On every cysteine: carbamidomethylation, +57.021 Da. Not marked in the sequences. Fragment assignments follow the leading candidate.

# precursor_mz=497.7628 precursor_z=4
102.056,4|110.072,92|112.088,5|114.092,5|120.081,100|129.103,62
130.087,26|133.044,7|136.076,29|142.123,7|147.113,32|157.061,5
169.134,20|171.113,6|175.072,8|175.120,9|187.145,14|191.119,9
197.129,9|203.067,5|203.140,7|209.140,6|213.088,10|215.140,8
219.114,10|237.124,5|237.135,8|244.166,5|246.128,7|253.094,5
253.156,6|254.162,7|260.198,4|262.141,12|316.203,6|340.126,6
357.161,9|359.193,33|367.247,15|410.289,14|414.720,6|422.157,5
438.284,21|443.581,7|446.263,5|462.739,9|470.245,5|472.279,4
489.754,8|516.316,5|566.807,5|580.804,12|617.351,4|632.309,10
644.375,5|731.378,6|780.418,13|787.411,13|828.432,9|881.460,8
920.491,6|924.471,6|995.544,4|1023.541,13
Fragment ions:
mz,ion
110.072,imm. H
112.088,imm. R-NH3
120.081,imm. F
129.103,y1-H2O
130.087,y1-NH3
133.044,imm. C(cam)
147.113,y1
169.134,int. PV-CO
175.072,int. SD-CO
175.120,b3-H2O^2+
191.119,int. AF-CO
197.129,int. PV
203.067,int. SD
213.088,int. PD
219.114,int. AF
237.135,b2-NH3
253.094,int. DH
254.162,b2
262.141,y2
340.126,int. SDH
357.161,int. PVC
359.193,y3
367.247,b3
410.289,a4
414.720,y7^2+
438.284,b4
462.739,b8^2+
470.245,int. PVCL
472.279,y4
580.804,b10^2+
632.309,y5
731.378,y6
787.411,b7
828.432,y7
924.471,b8
995.544,a9
1023.541,b9
Sequence: RPIAFSDHVHPVCLPDK (confidence 0.99)
Modified residues: only the fixed ones
Calculated mass: 1987.0098 Da
Mass error: +6.2 ppm
Matched intensity: 76%
Bond coverage: 13 of 16
From protein: Prothrombin (F2, F7BFJ1)
Position in protein: 470-486
Observed mass: 1987.022 Da

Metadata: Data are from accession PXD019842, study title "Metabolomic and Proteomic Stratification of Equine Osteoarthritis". The sample originates from Equus caballus. The sample: material: synovial fluid; extract: ProteoMiner depleted. The proteins underwent trypsin digestion. The experiment used Q Exactive as its mass spectrometer.